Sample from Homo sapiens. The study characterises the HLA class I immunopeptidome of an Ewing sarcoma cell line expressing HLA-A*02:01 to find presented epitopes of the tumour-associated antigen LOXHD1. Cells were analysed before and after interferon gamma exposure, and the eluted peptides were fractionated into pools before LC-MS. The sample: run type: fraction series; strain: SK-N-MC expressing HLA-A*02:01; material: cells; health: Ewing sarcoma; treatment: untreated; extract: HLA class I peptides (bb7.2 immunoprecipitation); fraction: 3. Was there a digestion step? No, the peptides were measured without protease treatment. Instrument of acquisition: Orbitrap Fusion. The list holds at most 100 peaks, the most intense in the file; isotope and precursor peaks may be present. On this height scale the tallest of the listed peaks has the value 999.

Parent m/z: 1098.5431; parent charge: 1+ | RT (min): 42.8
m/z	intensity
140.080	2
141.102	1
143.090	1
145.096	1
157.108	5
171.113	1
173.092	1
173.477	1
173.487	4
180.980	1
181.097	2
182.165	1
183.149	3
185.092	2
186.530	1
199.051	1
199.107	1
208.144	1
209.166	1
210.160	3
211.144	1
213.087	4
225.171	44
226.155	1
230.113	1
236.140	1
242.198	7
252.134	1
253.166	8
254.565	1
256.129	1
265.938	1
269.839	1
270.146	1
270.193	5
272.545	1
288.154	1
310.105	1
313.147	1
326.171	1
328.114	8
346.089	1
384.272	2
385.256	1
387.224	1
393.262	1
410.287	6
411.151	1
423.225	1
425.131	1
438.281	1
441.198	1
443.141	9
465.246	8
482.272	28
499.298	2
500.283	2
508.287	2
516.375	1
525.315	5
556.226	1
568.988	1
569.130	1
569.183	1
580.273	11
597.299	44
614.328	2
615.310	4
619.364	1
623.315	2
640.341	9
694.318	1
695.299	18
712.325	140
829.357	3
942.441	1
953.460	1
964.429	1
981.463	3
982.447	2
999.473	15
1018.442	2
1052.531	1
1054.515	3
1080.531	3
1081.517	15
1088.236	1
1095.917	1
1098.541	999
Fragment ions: 387.224 -> y4, 829.357 -> y8, 942.441 -> y9 +L, 270.193 -> b2 +RL, 482.272 -> b4 +PD, 597.299 -> b5 +D, 712.325 -> b6 +D, 981.463 -> b9 +PTA, 171.113 -> y2-H2O, 580.273 -> b5-NH3, 694.318 -> b6-H2O, 695.299 -> b6-NH3, 964.429 -> b9-NH3, 242.198 -> a2, 1080.531 -> precursor-H2O, 1081.517 -> precursor-NH3, 1098.541 -> precursor, 145.096 -> int TA-CO, 173.092 -> int TA, 181.097 -> int PT-H2O, 183.149 -> int LP-CO, 185.092 -> int PD-CO, 199.107 -> int PT, 211.144 -> int LP, 213.087 -> int PD, 252.134 -> int PTA-H2O, 270.146 -> int PTA, 326.171 -> int LPD, 328.114 -> int PDD, 346.089 -> int DDD, 441.198 -> int LPDD, 443.141 -> int PDDD
Match: RLPDDDPTAV
P(correct): 0.99
PTMs: none
Monoisotopic mass: 1097.5353 Da
Precursor error: +0.5 ppm
Matched intensity: 90%
Backbone bonds with an ion: 6 of 9
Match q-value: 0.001
Protein: Coatomer subunit gamma-2 (COPG2, Q9UBF2)
Protein's organism: Homo sapiens
Neutral mass: 1097.536 Da
Stretches of unproven order: P3-D4, P7-A9